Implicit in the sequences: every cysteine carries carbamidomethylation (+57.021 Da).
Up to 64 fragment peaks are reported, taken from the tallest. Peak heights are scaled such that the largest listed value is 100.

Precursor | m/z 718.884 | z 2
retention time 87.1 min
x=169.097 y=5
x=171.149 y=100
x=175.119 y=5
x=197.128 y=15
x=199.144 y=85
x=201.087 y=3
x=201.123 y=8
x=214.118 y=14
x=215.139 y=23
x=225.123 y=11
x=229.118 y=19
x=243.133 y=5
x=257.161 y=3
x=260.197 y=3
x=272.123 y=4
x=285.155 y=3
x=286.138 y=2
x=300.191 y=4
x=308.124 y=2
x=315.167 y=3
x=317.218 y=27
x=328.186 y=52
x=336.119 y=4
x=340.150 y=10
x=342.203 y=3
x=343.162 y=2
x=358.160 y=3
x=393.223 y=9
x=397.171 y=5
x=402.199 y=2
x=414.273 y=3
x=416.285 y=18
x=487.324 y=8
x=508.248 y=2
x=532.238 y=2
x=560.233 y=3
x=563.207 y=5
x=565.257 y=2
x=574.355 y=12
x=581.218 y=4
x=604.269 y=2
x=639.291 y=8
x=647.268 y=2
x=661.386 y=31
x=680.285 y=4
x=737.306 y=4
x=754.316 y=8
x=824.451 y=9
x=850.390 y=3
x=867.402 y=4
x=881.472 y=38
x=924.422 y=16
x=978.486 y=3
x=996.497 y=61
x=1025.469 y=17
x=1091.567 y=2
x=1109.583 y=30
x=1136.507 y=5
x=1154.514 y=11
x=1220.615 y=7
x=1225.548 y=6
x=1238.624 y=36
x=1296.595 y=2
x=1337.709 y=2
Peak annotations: 260.197: y2, 317.218: y3, 416.285: y4, 487.324: y5, 574.355: y6, 661.386: y7, 824.451: y8, 881.472: y9, 996.497: y10, 1109.583: y11, 1238.624: y12, 199.144: b2, 328.186: b3, 978.486: y10-H2O, 1091.567: y11-H2O, 1220.615: y12-H2O, 171.149: a2, 300.191: a3, 201.123: VE-CO internal, 215.139: EI-CO internal, 225.123: EI-H2O internal, 229.118: VE internal, 243.133: EI internal, 286.138: IDG internal, 308.124: GYS internal, 315.167: SAVG internal, 336.119: DGY internal, 340.150: EID-H2O internal, 342.203: VEI internal, 358.160: EID internal
What it could be:
- VVEIDGYSSAVGIK (confidence 99%)
PTMs: none; Bonds covered: 11 of 13; Protein's organism: Ruegeria pomeroyi; Precursor neutral mass: 1435.753 Da; Stretches of unproven order: I13-K14

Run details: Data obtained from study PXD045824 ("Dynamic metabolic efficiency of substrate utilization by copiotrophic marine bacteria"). Species listed for the study: Alteromonas macleodii and Ruegeria pomeroyi DSS-3. The sample: strain: DSS-3; material: cells; medium: acetate. Digested with trypsin. Recorded on Orbitrap Fusion.